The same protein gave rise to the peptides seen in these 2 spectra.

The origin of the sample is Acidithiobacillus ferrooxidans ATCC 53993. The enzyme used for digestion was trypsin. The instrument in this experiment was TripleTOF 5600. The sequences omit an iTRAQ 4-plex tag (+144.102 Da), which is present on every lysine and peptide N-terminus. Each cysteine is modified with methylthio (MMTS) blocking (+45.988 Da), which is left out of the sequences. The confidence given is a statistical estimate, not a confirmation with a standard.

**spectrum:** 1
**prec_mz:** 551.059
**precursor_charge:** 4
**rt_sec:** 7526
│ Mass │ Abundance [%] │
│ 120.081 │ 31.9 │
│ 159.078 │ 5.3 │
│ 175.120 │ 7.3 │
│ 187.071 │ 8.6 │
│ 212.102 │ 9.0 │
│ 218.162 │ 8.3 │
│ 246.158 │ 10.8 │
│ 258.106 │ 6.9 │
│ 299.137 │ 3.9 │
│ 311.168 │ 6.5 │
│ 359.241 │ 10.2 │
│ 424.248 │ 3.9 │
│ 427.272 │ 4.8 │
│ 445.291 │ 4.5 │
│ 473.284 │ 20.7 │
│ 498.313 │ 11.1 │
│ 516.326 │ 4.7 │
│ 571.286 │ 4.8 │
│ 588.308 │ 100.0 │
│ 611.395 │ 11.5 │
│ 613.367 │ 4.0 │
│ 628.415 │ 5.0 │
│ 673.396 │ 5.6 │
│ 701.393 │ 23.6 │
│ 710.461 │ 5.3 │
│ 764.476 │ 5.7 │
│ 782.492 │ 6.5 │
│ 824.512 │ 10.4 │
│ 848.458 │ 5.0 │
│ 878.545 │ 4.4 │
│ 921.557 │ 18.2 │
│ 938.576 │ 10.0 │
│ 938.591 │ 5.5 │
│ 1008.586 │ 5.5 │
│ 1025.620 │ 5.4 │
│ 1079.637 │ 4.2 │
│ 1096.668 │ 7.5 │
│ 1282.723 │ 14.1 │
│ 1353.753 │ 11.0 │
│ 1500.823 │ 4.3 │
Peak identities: 175.12: y1 +R; 628.42: y5; 938.59: y8 +PNV; 1025.62: y9 +S; 1096.67: y10 +A; 1282.72: y12 +GE; 1353.75: y13 +A; 1500.82: y14 +F; 246.16: b1 +T; 359.24: b2 +L; 473.28: b3 +N; 588.31: b4 +D; 701.39: b5 +L; 848.46: b6 +F; 427.27: y3-NH3; 498.31: y4-NH3; 611.40: y5-NH3; 710.46: y6-NH3; 824.51: y7-NH3; 921.56: y8-NH3; 1008.59: y9-NH3; 1079.64: y10-NH3; 571.29: b4-NH3; 218.16: a1; 445.29: a3; 673.40: a5; 159.08: internal AS; 187.07: internal GE; 212.10: internal PN; 258.11: internal AGE; 299.14: internal SPN; 120.08: F immonium
Best match: TLNDLFAGEASPNVIALRR, 99%

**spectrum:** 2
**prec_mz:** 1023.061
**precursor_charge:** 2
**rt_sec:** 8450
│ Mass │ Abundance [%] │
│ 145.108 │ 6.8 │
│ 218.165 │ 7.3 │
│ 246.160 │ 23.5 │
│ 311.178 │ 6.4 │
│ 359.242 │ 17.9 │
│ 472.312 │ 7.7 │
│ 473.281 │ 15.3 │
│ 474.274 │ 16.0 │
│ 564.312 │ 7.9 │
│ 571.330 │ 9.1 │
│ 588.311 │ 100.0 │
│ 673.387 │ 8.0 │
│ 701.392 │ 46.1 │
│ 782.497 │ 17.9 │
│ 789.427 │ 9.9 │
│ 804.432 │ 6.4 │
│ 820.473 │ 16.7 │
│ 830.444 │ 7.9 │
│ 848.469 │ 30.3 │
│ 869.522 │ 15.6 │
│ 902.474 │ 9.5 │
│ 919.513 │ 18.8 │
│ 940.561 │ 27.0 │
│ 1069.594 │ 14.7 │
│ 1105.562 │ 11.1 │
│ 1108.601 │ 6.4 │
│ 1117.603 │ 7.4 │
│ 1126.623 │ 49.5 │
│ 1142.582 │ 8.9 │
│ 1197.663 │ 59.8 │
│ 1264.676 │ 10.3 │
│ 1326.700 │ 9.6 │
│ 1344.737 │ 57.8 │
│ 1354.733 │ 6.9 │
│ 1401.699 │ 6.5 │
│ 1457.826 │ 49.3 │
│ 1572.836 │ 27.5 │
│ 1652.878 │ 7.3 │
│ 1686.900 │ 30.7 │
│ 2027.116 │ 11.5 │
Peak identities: 782.50: y7; 869.52: y8 +S; 940.56: y9 +A; 1069.59: y10 +E; 1126.62: y11 +G; 1197.66: y12 +A; 1344.74: y13 +F; 1457.83: y14 +L; 1572.84: y15 +D; 246.16: b1 +T; 359.24: b2 +L; 473.28: b3 +N; 588.31: b4 +D; 701.39: b5 +L; 848.47: b6 +F; 919.51: b7 +A; 1105.56: b9 +GE; 1686.90: b15; 1108.60: y11-H2O; 1326.70: y13-H2O; 830.44: b6-H2O; 902.47: b7-NH3; 218.17: a1; 820.47: a6; 145.11: whole tag
Best match: TLNDLFAGEASPNVIALR, 99%

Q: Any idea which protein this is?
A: 3,4-dihydroxy-2-butanone 4-phosphate synthase (ribB, A0A2W1KJP2).

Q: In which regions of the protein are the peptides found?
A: TLNDLFAGEASPNVIALR (262-279), TLNDLFAGEASPNVIALRR (262-280).

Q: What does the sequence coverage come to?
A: 19 of its 377 residues (5%).